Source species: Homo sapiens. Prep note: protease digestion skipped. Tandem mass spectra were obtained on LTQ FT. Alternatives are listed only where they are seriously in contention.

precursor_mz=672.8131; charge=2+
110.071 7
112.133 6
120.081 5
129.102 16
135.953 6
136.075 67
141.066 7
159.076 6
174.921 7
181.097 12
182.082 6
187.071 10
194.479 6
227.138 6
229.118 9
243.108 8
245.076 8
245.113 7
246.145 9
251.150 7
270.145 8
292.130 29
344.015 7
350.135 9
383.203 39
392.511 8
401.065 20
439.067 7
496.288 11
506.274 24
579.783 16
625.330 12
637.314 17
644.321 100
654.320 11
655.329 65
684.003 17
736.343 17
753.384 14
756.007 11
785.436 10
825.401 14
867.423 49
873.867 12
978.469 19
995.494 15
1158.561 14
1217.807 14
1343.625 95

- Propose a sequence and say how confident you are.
  GEYQNQEIHNL
Match confidence: 0.99

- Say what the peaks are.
  - imm H, 110.071
- imm Y, 136.075
- a2+, 159.076
- b2+, 187.071
- y2-NH3+, 229.118
- y2+, 246.145
- b3+, 350.135
- y3+, 383.203
- y4+, 496.288
- y9++, 579.783
- y5+, 625.330
- y6+, 753.384
- y7+, 867.423
- y8-NH3+, 978.469
- y8+, 995.494
- y9+, 1158.561

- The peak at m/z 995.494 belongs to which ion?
  That peak, m/z 995.494, is y8+: the last 8 residues (QNQEIHNL), charge 1+.

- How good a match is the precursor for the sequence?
  Against the calculated m/z of 672.8126, the error is +0.8 ppm.

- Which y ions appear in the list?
  y2, y3, y4, y5, y6, y7, y8 and y9.

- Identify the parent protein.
  Ribosome biogenesis protein BMS1 homolog (BMS1, Q14692), residues 225 to 235.